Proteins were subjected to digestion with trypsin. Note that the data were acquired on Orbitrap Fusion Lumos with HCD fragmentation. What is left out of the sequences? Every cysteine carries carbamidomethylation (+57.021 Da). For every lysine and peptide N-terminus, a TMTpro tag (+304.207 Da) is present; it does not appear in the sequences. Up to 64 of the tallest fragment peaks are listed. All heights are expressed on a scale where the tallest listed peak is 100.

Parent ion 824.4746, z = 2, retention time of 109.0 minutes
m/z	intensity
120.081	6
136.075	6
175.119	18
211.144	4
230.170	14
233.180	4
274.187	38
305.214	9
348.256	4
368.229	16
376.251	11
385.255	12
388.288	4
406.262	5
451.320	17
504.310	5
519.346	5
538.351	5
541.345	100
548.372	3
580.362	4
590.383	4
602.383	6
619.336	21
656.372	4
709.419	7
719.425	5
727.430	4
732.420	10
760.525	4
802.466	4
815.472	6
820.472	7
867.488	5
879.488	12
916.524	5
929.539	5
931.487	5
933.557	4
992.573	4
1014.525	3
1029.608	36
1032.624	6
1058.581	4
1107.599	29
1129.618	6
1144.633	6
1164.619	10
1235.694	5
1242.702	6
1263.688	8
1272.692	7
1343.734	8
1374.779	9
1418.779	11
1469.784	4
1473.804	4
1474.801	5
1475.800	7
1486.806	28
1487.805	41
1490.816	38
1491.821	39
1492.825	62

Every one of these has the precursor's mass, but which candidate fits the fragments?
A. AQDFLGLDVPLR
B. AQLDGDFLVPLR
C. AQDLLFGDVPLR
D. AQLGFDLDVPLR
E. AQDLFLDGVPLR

E
Per candidate, the matched b and y ions number 12 for A, 11 for B, 15 for C, 9 for D and 17 for E.

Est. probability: 0.99
Peak assignments:
120.081 → imm F
175.119 → y1
211.144 → internal PL
305.214 → intact tag
348.256 → a1
368.229 → y3-NH3
376.251 → b1
385.255 → y3
504.310 → b2
541.345 → y5
619.336 → b3
656.372 → y6
732.420 → b4
815.472 → precursor-H2O^2
879.488 → b5
916.524 → y8
992.573 → b6
1029.608 → y9
1107.599 → b7
1144.633 → y10
1164.619 → b8
1235.694 → a9
1263.688 → b9
1272.692 → y11
Likely interfering peptide: TLAETLVNLDVR/2 at m/z 824.48, with y2 274.187, b2 519.346, b3 590.383, b4 719.425, b5 820.472, y8 929.539, b6 933.557, b7 1032.624, y9 1058.581, y10 1129.618, y11 1242.702, b10 1374.779